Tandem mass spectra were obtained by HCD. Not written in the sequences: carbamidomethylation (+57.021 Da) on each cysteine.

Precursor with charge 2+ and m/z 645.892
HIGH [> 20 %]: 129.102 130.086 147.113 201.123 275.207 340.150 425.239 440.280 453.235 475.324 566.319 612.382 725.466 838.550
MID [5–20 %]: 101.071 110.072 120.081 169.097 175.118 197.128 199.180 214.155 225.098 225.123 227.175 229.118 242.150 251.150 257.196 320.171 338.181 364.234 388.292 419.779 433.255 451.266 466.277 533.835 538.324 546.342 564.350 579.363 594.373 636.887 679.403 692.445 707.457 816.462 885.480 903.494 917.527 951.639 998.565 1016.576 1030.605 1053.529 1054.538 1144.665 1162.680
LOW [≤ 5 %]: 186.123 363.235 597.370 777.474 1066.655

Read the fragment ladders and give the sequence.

The 2+ precursor ion, m/z 645.892, has neutral mass 1289.769 Da.

y series, read from the C-terminus, beginning at water plus a proton (19.018):
y1 147.113: +128.095 = K
y2 275.207: +128.094 = K
y3 388.292: +113.085 = L/I
y4 475.324: +87.032 = S
y5 612.382: +137.058 = H
y6 725.466: +113.084 = L/I
y7 838.550: +113.084 = L/I
y8 951.639: +113.089 = L/I
y9 1066.655: +115.016 = D
MH+ - last y ion: 224.12 = unidentified residues

b series, N-terminal residue first, counted from a proton (1.007):
b? 225.123: +224.116 = unidentified residues
b? 340.150: +115.027 = D
b? 453.235: +113.085 = L/I
b? 566.319: +113.084 = L/I
b? 679.403: +113.084 = L/I
b? 816.462: +137.059 = H
b? 903.494: +87.032 = S
b? 1016.576: +113.082 = L/I
b? 1144.665: +128.089 = K
Interval from the last b ion to the full peptide (MH+ less H2O): 128.10 = K

Together the steps give (224.116 Da)DLLLHSLKK, with each open stretch written as its mass. L = Leu or Ile.

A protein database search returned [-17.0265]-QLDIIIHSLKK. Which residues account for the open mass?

[-17.0265]-QL weighs 224.116, for the gap of 224.116.
Calculated mass 1289.771 Da; observed 1289.769 Da.

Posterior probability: 99%
Identified fragments: y1 (147.11) | y2 (275.21) | y3 (388.29) | y4 (475.32) | y5 (612.38) | y6 (725.47) | y6 2+ (363.24) | y7 (838.55) | y7 2+ (419.78) | y8 (951.64) | y9 (1066.66) | y9 2+ (533.84) | b2 (225.12) | b3 (340.15) | b4 (453.24) | b5 (566.32) | b6 (679.40) | b7 (816.46) | b8 (903.49) | b9 (1016.58) | b10 (1144.67) | y1-H2O (129.10) | y1-NH3 (130.09) | y2-H2O (257.20) | y5-H2O (594.37) | y6-H2O (707.46) | b8-H2O (885.48) | b9-H2O (998.57) | a2 (197.13) | a4 (425.24) | a5 (538.32) | p-H2O 2+ (636.89) | int II-CO (199.18) | int SL (201.12) | int HS (225.10) | int II (227.18) | int LD (229.12) | int IH (251.15) | int IHS-H2O (320.17) | int IHS (338.18) | int IIH (364.23) | int IIHS (451.27) | int HSLK (466.28) | immonium Q (101.07) | immonium H (110.07)